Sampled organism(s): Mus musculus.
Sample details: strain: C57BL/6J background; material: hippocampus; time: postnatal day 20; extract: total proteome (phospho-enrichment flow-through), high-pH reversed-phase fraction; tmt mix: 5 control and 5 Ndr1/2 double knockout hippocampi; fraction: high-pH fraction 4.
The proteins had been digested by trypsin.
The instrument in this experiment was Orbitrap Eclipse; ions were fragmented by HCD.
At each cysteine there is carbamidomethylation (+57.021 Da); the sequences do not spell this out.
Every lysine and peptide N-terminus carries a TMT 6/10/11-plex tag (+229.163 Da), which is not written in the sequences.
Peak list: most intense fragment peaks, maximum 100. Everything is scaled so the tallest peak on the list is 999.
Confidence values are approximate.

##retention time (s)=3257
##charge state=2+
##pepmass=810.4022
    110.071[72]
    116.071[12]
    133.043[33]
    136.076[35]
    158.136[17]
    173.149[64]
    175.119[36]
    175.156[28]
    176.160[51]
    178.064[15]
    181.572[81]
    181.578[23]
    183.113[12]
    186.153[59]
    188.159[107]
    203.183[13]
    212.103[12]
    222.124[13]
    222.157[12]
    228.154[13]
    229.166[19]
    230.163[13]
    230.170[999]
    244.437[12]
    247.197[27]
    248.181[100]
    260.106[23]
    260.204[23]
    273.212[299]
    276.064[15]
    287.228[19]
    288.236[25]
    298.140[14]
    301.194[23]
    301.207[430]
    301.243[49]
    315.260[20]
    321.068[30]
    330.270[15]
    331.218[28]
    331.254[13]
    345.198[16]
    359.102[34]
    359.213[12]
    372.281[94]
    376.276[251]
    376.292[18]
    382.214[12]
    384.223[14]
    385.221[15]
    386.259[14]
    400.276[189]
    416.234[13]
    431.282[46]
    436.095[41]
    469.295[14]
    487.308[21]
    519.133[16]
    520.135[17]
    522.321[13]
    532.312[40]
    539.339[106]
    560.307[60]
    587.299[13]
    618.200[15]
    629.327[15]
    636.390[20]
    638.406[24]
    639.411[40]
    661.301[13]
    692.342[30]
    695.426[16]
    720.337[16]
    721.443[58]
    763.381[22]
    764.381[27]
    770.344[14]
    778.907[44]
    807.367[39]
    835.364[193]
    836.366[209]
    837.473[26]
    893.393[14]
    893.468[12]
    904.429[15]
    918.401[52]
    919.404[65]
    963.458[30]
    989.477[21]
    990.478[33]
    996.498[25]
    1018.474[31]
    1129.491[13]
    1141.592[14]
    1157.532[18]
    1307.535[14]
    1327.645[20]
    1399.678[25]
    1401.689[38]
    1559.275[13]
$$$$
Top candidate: AVCCDM(+15.99)VYK 99%
Modified residues: oxidation on M6; Monoisotopic mass: 1618.7923 Da; Error: -1.5 ppm; Matched intensity: 57%; Backbone bonds with an ion: 8 of 8; Residues whose order the peaks leave open: none
Fragment assignments: 376.276: y1 | 539.339: y2 | 638.406: y3 | 301.207: b1 | 400.276: b2 | 560.307: b3 | 720.337: b4 | 835.364: b5 | 721.443: y4-CH4SO | 996.498: y6-CH4SO | 918.401: b6-CH4SO | 273.212: a1 | 372.281: a2 | 532.312: a3 | 692.342: a4 | 807.367: a5 | 436.095: int(CCD) | 133.043: imm. C(cam) | 136.076: imm. Y | 230.170: whole tag